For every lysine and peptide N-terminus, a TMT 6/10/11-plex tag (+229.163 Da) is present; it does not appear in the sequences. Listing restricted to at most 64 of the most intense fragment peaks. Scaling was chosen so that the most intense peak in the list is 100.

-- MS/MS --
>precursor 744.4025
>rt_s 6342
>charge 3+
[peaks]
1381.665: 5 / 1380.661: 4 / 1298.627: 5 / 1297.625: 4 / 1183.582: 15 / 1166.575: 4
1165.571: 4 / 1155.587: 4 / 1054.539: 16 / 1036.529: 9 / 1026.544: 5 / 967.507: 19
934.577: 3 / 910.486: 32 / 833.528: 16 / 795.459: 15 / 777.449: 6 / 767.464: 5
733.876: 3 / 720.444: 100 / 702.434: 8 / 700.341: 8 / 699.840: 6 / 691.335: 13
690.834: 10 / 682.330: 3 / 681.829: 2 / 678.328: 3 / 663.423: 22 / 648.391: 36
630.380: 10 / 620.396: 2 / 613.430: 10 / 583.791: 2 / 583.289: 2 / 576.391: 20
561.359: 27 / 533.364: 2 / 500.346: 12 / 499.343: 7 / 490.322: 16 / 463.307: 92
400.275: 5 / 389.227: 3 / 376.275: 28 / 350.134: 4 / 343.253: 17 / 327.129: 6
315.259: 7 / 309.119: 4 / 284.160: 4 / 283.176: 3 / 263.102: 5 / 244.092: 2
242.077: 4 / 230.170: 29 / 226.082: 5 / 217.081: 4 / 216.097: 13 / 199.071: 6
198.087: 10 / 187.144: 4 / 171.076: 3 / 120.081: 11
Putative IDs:
  IFASFDGSENTIGSISK, firm, 99%
PTMs: only the fixed ones | Theoretical neutral mass: 2230.1887 Da | Precursor error: -1.4 ppm | Share of listed intensity explained: 85% | Observed mass: 2230.186 Da | Order not fixed by the main ion series: none
Assigned peaks: 376.275 y1; 463.307 y2; 576.391 y3; 663.423 y4; 720.444 y5; 833.528 y6; 934.577 y7; 343.253 b1; 490.322 b2; 561.359 b3; 648.391 b4; 795.459 b5; 910.486 b6; 967.507 b7; 1054.539 b8; 1183.582 b9; 1297.625 b10; 702.434 y5-H2O; 630.380 b4-H2O; 777.449 b5-H2O; 1036.529 b8-H2O; 1165.571 b9-H2O; 1380.661 b11-H2O; 315.259 a1; 533.364 a3; 620.396 a4; 767.464 a5; 1026.544 a8; 1155.587 a9; 198.087 internal NT-H2O; 199.071 internal SE-H2O; 216.097 internal NT; 217.081 internal SE; 226.082 internal EN-H2O; 244.092 internal EN; 263.102 internal FD; 350.134 internal SFD; 120.081 imm(F); 230.170 cleaved tag; 1166.575 b9-H2O 13C; 1298.627 b10 13C; 1381.665 b11-H2O 13C

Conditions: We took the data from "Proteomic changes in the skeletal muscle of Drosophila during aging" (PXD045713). The sample originates from Drosophila melanogaster. Digestion of the proteins employed trypsin. The peptide ions were fragmented by HCD; the mass spectrometer was Orbitrap Fusion.